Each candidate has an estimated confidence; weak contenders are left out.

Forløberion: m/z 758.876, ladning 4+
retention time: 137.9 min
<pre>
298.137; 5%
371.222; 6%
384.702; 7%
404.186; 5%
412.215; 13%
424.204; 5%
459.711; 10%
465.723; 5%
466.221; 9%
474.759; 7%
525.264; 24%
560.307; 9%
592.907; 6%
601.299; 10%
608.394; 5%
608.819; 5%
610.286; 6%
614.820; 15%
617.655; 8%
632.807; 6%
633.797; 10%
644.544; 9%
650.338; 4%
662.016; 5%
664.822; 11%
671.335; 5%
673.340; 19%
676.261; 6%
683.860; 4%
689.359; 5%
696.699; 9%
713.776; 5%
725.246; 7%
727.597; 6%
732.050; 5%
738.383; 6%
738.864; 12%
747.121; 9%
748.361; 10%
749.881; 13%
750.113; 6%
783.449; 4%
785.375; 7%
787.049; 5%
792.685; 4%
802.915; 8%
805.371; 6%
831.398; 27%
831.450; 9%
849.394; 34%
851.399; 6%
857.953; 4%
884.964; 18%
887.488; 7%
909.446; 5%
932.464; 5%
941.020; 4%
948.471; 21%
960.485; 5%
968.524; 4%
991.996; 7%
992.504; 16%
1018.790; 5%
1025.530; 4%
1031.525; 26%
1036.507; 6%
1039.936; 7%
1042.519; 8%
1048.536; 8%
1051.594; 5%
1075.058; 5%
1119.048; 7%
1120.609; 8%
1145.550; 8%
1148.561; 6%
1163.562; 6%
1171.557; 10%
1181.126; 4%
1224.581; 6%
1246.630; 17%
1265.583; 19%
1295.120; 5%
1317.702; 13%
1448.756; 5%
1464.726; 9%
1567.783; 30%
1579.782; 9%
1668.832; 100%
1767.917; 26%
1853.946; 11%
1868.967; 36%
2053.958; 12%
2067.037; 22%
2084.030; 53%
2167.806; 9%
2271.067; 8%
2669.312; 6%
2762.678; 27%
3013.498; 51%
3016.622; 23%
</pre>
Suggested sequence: M[+15.9949]KEITETVTNTVTN[+0.9840]AITHAAESLDKLGQ [45%] / M[+15.9949]KEITETVTNTVTNAITHAAESLDKLGQ picked at isotope +1 [35%]
Taxon: Homo sapiens
Observed mass: 3031.475 Da
Fragment ions, taking the likeliest candidate:
ion	m/z
b7+	849.39
b7-H2O+	831.40
y10+	1031.53
b9++	525.26
y20-H2O+	2067.04
b8+	948.47
b12-H2O++	673.34
y17++	884.96
y19++	992.50
b22-H2O++	1171.56
b6+	748.36
b5-H2O+	601.30
b14+	1579.78
b13+	1464.73
b8-NH3++	466.22
y5+	560.31
b10-H2O+	1145.55
b10+	1163.56
b11++	632.81
y19+++	662.02
y9+	960.49

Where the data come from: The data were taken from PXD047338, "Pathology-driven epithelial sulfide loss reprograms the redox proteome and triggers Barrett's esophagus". Organism: Homo sapiens. Recorded for this sample: material: esophageal biopsy. The peptides come from proteins digested with trypsin. Instrument = timsTOF Pro 2.